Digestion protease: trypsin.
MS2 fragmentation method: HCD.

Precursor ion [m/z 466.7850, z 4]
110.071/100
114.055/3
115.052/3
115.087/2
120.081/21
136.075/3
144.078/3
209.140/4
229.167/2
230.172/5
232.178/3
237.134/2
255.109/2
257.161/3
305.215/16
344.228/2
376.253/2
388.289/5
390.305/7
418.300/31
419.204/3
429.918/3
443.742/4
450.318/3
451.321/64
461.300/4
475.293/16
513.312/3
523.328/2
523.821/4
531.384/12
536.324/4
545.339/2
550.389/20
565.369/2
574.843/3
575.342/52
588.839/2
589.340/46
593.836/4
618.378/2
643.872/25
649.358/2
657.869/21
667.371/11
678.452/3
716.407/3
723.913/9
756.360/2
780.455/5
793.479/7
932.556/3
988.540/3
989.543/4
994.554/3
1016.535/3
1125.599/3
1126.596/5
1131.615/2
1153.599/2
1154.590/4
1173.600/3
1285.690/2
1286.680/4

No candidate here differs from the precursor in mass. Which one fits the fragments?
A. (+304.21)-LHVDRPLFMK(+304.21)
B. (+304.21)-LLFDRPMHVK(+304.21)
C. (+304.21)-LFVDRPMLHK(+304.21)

The peptide is (+304.21)-LLFDRPMHVK(+304.21) (B). Matching the b and y ions to the spectrum gives 3 for A, 15 for B and 4 for C.

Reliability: 99%
Labelled peaks: 110.071 (imm. H); 451.321 (y1); 589.340 (b7^2); 418.300 (b1); 657.869 (b8^2); 120.081 (imm. F); 550.389 (y2); 305.215 (intact tag); 475.293 (b5^2); 531.384 (b2); 667.371 (y8^2); 723.913 (y9^2); 793.479 (b4); 390.305 (a1); 593.836 (y7^2); 523.821 (b6^2); 536.324 (y6^2); 209.140 (internal-HV-28); 678.452 (b3); 419.204 (internal-FDR); 932.556 (b5-17); 344.228 (y3^2); 237.134 (internal-HV); 649.358 (b8-17^2)